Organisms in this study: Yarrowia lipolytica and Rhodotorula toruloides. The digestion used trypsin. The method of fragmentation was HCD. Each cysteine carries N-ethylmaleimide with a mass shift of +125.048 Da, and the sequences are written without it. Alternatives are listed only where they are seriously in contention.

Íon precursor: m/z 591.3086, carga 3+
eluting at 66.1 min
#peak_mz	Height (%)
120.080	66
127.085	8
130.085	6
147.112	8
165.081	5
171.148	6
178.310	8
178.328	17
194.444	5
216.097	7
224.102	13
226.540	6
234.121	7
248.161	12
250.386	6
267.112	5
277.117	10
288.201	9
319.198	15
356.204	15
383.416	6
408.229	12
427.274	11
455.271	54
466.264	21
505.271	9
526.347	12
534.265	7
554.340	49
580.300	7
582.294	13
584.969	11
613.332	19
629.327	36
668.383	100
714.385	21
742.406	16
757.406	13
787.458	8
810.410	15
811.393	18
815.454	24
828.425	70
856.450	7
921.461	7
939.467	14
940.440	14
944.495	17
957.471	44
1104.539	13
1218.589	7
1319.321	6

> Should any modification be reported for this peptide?
No reportable modification.

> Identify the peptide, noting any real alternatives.
RQAVVNFENTFFATK
Posterior probability: 99%
Alternative assignments: nothing close

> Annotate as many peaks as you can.
147.112: y1+
248.161: y2+
319.198: y3+
466.264: y4+
613.332: y5+
714.385: y6+
828.425: y7+
957.471: y8+
1104.539: y9+
1218.589: y10+
356.204: b3+
455.271: b4+
554.340: b5+
668.383: b6+
815.454: b7+
408.229: b7++
944.495: b8+
580.300: b10++
130.085: y1-NH3+
810.410: y7-H2O+
811.393: y7-NH3+
939.467: y8-H2O+
940.440: y8-NH3+
526.347: a5+
787.458: a7+
216.097: int(NT)
277.117: int(FE)
120.080: imm. F

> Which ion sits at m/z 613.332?
It is y5+ at m/z 613.332: the last 5 residues (FFATK), charge 1+.

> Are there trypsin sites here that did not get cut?
No cut occurred after R1, so the count is 1.

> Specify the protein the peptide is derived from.
Iron-sulfur cluster biogenesis chaperone, mitochondrial (RHTO0S_10e00210g, A0A061B5K6, Rhodotorula toruloides), residues 87 to 101; it is shared, with other genes numbering 2.

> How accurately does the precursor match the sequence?
Computed m/z 591.3090, giving -0.8 ppm error.